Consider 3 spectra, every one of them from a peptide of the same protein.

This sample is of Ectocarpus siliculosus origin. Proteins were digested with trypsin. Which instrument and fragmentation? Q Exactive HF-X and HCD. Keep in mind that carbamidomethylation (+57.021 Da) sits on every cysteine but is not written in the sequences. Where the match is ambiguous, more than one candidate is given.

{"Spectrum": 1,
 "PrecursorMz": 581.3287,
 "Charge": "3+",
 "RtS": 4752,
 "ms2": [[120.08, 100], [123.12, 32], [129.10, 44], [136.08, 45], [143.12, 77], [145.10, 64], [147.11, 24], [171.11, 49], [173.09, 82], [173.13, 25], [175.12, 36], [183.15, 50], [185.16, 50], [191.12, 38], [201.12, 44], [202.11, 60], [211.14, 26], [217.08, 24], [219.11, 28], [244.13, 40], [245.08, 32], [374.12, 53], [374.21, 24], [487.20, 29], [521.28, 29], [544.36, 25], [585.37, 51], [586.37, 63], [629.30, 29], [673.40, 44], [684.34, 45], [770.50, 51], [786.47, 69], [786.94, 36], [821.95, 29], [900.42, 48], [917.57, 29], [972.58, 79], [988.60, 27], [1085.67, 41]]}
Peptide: VADEELLSVIELAGRK - 0.99
Fragment assignments:
  129.10 y1-18
  143.12 a2
  147.11 y1
  171.11 b2
  374.12 internal DEE
  487.20 internal DEEL
  544.36 y5
  673.40 y6
  821.95 y15^2
  972.58 y9
  1085.67 y10

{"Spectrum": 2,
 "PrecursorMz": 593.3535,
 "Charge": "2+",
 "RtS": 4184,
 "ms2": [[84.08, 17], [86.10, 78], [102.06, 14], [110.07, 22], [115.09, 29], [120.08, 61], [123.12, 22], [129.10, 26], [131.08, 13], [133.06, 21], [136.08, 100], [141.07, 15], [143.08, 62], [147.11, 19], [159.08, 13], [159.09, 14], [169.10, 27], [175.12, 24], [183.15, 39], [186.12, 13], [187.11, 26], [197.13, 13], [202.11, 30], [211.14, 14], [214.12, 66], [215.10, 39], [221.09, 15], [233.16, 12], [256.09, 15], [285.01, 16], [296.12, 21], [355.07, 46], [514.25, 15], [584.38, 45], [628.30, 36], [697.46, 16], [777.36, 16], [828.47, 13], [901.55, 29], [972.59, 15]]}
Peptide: AAAAGFLPVLGAK - 0.99
Fragment assignments:
  84.08 K-17 immonium
  86.10 L/I immonium
  115.09 a2
  120.08 F immonium
  129.10 y1-18
  143.08 b2
  147.11 y1
  186.12 a3
  214.12 b3
  584.38 y6
  697.46 y7
  901.55 y9
  972.59 y10

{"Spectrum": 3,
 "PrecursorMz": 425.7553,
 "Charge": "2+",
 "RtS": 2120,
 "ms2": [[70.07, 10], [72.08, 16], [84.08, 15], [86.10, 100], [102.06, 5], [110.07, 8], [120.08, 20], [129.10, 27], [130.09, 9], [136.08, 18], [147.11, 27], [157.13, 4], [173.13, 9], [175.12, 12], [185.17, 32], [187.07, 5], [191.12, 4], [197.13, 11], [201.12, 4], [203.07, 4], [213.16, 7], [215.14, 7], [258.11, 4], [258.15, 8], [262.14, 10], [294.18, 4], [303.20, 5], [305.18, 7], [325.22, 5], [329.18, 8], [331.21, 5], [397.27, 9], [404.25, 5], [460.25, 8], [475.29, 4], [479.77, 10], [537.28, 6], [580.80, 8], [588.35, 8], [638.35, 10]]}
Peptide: LVYAVGTK - 0.99
Fragment assignments:
  72.08 V immonium
  84.08 K-17 immonium
  86.10 L/I immonium
  129.10 y1-18
  130.09 y1-17
  136.08 Y immonium
  147.11 y1
  185.17 a2
  213.16 b2
  305.18 y3
  329.18 internal AVGT
  404.25 y4
  475.29 y5
  638.35 y6

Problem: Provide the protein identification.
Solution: NADH dehydrogenase (Ubiquinone) (NDA, D8LNX6).

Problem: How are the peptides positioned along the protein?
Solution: VADEELLSVIELAGRK (34-49), AAAAGFLPVLGAK (50-62), LVYAVGTK (286-293).

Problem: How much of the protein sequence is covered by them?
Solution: 37 of 638 amino acid residues (6%).